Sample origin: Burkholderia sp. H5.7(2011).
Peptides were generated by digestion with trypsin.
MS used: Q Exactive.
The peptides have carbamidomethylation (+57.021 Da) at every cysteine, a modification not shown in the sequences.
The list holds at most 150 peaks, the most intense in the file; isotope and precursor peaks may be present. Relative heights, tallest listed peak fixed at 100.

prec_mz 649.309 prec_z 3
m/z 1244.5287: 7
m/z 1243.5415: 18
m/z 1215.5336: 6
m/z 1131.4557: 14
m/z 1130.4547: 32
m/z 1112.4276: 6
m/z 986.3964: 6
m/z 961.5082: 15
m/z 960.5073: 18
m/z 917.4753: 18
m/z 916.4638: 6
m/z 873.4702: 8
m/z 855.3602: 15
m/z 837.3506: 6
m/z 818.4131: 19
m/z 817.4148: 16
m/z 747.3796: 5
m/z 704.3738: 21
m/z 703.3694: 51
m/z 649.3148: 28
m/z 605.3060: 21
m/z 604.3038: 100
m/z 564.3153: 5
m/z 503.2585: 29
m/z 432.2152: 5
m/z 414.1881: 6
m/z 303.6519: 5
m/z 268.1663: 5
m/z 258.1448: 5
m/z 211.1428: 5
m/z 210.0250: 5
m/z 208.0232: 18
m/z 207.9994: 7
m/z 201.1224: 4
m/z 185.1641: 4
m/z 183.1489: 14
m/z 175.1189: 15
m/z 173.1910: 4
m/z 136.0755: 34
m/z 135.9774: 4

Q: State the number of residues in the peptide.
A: 16 residues long.

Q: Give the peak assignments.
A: 175.12: y1 +R, 432.22: y3 +QE, 503.26: y4 +A, 604.30: y5 +T, 703.37: y6 +V, 873.47: y8 +GL, 960.51: y9 +S, 855.36: b6, 986.40: b7 +M, 1130.45: b9 +SG, 1243.54: b10 +L, 837.35: b6-H2O, 1112.43: b9-H2O, 201.12: internal VT, 258.14: internal SGL, 136.08: imm. Y, 605.31: y5 isotope, 704.37: y6 isotope, 961.51: y9 isotope, 1131.46: b9 isotope

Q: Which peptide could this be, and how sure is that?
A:
1) EYDRQYMSGLVTAQER 99%

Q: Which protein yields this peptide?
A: DNA-directed RNA polymerase subunit beta' (rpoC, A0A2S8I1R0, Burkholderia cepacia), residues 668 to 683 (not unique: other genes encoding it, 1).